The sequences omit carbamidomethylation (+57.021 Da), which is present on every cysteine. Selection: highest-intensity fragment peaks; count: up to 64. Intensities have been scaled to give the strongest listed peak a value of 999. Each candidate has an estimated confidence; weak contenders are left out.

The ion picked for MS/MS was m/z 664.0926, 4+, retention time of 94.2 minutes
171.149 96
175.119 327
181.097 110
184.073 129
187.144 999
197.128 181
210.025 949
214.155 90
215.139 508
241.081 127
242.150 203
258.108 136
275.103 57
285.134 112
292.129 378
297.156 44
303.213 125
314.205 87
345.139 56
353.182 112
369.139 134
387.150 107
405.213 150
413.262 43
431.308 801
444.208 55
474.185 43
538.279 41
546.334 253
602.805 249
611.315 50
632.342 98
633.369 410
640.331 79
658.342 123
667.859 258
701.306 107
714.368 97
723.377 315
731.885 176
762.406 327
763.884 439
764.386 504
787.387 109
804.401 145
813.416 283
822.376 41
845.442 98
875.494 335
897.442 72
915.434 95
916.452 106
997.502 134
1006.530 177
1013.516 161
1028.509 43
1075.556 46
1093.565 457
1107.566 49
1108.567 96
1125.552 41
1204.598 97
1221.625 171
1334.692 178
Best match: TIVSQEEQIYQLQSMLESN[Deamidated]KKR
Probability: 95%
Alternatives: -
Modified residues: deamidation on N19 | Molecular formula: C113H189N31O40S | Theoretical neutral mass: 2652.3429 Da | Matched intensity: 69% | Cleavages seen: 18 of 21 | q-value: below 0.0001 | From protein: Fibrinogen gamma chain (fgg, A0A1S3RF10) | Residues: 118-139 | Species: Salmo salar
Identified fragments: 175.12 y1 | 187.14 a2 | 197.13 b2-H2O | 214.16 int QI-CO | 215.14 b2 | 242.15 int QI | 258.11 int QE | 292.13 int YQ | 303.21 y2 | 314.21 b3 | 345.14 int SQE | 369.14 int QEE-H2O | 387.15 int QEE | 405.21 int QIY | 431.31 y3 | 444.21 int VSQE | 474.19 int SQEE | 538.28 y9-H2O^2+ | 546.33 y4 | 602.81 y10-NH3^2+ | 611.32 y10^2+ | 633.37 y5 | 640.33 b6-H2O | 658.34 b6 | 667.86 y11^2+ | 723.38 y12-NH3^2+ | 731.89 y12^2+ | 762.41 y6 | 787.39 b7 | 804.40 y13-H2O^2+ | 813.42 y13^2+ | 875.49 y7 | 915.43 b8 | 1006.53 y8 | 1075.56 y9-H2O | 1093.57 y9 | 1204.60 y10-NH3 | 1221.63 y10 | 1334.69 y11

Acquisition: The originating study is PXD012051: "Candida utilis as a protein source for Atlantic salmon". Source organism: Salmo salar. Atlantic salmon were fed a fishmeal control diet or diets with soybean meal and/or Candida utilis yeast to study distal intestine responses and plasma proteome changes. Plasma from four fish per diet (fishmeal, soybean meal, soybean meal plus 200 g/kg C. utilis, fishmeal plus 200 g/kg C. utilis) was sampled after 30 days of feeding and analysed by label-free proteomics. Sample conditions: material: blood plasma. The protein sample was treated with trypsin for digestion. Mass spectrometer used: Q Exactive.